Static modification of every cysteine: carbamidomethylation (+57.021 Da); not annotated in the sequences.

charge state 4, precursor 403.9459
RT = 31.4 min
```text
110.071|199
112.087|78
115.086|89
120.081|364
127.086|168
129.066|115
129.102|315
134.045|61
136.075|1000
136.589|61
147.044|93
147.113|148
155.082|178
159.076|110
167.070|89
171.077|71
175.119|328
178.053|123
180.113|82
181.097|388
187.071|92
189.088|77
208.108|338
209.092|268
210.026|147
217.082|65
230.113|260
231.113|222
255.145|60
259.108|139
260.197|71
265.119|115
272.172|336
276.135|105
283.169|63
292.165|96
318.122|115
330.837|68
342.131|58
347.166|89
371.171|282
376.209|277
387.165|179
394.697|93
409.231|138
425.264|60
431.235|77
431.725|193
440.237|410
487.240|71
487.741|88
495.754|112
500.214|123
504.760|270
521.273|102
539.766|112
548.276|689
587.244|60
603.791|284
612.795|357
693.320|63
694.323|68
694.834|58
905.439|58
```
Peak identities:
ion	m/z
imm. Y	136.08
y8^2	548.28
y6^2	440.24
y9^2	612.80
b2-H2O	208.11
y2	272.17
y1	175.12
y9-H2O^2	603.79
b3-H2O	371.17
y5^2	376.21
y7^2	504.76
b2-NH3	209.09
imm. H	110.07
y6-NH3^2	431.73
y3	409.23
b4-H2O	500.21
y8-NH3^2	539.77
y7-H2O^2	495.75
imm. R-NH3	112.09
int(ES-CO)	189.09
y10^2	694.32
int(ES)	217.08
y4^2	283.17
y2^2	136.59
y2-NH3	255.15
b5-H2O	587.24
Interpretation: QPYESEQWRHPR
ID confidence: 99%
Modified residues: none
Molecular formula: C71H101N23O21
Backbone bonds with an ion: 10 of 11
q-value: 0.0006
Residues whose order the peaks leave open: Q1-P2

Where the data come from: Sample details: organism: Brassica napus; material: rapeseed protein isolate; extract: alkaline extraction, acid precipitation, soluble at pH 7.2, ultrafiltration 3 kDa. The digest was prepared with trypsin. MS/MS on Orbitrap Exploris 480, fragmentation by HCD.